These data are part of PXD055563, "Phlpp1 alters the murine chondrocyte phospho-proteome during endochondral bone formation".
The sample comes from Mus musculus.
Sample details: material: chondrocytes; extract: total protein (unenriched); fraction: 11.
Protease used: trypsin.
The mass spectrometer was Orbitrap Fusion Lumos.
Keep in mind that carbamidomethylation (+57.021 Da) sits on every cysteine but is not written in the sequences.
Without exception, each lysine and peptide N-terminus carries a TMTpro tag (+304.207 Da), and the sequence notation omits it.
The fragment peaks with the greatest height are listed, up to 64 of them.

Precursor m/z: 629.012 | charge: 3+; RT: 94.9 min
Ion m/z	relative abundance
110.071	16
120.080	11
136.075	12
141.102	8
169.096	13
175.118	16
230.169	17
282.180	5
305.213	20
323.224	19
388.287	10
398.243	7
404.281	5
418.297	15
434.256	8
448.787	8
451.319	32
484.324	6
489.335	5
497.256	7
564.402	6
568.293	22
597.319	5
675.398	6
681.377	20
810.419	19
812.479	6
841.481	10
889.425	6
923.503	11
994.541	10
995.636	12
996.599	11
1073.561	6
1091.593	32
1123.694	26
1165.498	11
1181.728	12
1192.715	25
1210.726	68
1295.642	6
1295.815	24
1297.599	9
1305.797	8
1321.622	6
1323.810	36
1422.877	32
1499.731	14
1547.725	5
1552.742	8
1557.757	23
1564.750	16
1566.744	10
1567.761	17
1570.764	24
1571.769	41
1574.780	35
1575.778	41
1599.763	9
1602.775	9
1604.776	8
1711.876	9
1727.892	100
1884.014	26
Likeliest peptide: EYYEALPELK + a sodium ion in place of a proton (+21.982 Da) (site open)
Posterior probability: 0.40
Other possibilities: anything else (0.60)
Observed mass: 1884.014 Da
Identified fragments:
451.319,y1
305.213,intact tag
136.075,imm. Y
996.599,y6
434.256,b1
564.402,y2
812.479,y4
889.425,b4
1321.622,b8
597.319,b2